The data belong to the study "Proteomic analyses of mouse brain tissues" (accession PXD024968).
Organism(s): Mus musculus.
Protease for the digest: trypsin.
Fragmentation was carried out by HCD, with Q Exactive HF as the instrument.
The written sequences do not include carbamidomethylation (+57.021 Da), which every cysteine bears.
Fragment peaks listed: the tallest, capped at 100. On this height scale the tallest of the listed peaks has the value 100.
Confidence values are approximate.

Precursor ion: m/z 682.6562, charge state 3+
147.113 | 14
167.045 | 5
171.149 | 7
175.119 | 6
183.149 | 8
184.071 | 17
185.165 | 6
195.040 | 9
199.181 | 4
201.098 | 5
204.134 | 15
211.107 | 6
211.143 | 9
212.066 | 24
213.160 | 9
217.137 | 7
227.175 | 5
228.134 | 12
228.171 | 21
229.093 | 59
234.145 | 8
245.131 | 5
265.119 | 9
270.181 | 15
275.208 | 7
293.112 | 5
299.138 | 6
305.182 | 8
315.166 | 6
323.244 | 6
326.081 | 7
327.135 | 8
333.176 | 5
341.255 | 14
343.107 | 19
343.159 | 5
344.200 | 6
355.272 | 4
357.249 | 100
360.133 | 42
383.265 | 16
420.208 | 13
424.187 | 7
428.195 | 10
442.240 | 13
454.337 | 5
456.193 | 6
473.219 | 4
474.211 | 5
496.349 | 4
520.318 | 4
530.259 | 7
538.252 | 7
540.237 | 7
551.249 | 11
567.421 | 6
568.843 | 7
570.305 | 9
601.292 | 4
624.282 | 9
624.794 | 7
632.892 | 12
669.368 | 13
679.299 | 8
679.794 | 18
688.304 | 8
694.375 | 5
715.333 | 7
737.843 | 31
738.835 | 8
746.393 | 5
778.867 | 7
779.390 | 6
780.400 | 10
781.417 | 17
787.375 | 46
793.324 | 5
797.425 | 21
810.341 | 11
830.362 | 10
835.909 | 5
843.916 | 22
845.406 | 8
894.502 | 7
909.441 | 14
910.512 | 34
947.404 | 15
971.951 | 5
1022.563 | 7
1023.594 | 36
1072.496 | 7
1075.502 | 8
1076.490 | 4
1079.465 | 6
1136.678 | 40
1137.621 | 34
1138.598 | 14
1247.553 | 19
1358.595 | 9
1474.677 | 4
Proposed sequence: NNMIVVQGDKHQMMSEGK, 99%
Precursor mass error: -1.2 ppm; Matched intensity: 38%; Bond coverage: 14 of 17; Protein: Titin (Ttn, A2ASS6)
Ion assignments: 147.113 = y1; 201.098 = a2; 204.134 = y2; 212.066 = b2-17; 229.093 = b2; 315.166 = y3-18; 333.176 = y3; 343.107 = b3-17; 344.200 = internal-MIV; 360.133 = b3; 420.208 = y4; 456.193 = b4-17; 473.219 = b4; 474.211 = y8^2; 538.252 = y9^2; 551.249 = y5; 624.282 = y11^2; 679.299 = y12-18^2; 679.794 = y12-17^2; 688.304 = y12^2; 737.843 = y13^2; 778.867 = y14-17^2; 787.375 = y14^2; 793.324 = y7-17; 810.341 = y7; 843.916 = y15^2; 909.441 = y16^2; 947.404 = y8; 1075.502 = y9; 1247.553 = y11; 1474.677 = y13